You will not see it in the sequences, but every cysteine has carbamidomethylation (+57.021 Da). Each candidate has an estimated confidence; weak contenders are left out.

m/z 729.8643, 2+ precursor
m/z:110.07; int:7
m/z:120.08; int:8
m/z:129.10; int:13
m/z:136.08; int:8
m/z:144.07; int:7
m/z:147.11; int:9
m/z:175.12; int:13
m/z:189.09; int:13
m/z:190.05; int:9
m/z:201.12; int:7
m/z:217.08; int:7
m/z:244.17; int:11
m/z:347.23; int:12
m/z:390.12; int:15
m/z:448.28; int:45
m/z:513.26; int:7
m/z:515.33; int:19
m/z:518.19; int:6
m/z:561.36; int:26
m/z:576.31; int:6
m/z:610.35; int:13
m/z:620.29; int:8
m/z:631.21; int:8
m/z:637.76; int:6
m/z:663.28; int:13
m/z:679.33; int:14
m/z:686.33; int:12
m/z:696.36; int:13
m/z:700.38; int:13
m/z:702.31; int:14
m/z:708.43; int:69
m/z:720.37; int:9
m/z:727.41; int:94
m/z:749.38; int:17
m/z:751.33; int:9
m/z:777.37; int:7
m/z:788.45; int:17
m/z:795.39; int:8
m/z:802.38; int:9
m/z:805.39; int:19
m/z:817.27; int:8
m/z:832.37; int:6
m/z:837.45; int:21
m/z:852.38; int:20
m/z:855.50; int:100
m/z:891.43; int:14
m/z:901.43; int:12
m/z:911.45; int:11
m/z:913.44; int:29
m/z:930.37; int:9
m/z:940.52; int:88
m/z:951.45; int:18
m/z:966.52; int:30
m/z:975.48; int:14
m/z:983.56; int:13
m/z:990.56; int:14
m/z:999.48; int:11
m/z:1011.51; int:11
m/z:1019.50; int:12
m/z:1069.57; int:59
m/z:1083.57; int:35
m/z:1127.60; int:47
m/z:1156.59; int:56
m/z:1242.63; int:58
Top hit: DTNGSQFFITTVK picked at isotope +1
Certainty: strong, 90%
Other possibilities: none in contention
Mods: none
Elemental formula: C65H100N16O22
Calculated mass: 1456.7198 Da
Bonds covered: 8 of 12
Annotation: 855.50 y7+, 708.43 y6+, 448.28 y4+, 561.36 y5+, 983.56 y8+, 129.10 y1-H2O+, 189.09 a2+, 347.23 y3+, 147.11 y1+, 720.37 precursor-H2O++, 120.08 immonium F, 217.08 b2+
Another precursor seems to contribute: [+42.0106]-M[+15.9949]ISEGGVPDVLQR (2+, m/z 729.87): 175.12 y1+, 515.33 y4+, 727.41 y6+, 940.52 y9+, 1069.57 y10+, 1156.59 y11+

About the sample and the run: The study covers Homo sapiens and Toxoplasma gondii RH. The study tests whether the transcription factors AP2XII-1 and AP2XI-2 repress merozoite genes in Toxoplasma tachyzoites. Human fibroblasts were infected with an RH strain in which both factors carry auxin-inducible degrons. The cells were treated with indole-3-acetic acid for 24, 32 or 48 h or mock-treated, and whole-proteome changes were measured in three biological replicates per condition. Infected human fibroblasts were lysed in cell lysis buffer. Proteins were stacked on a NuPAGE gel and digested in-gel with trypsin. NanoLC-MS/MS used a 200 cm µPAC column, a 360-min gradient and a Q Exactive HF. Sample conditions: strain: RH AP2XII-1 mAID / AP2XI-2 mAID; material: infected human foreskin fibroblast cells; genotype: AP2XII-1 and AP2XI-2 conditional double knockdown (auxin-inducible degron); treatment: indole-3-acetic acid (AP2 depletion); time: 48 h; medium: DMEM with 10% fetal bovine serum. Protease used: trypsin. Which instrument? Q Exactive HF.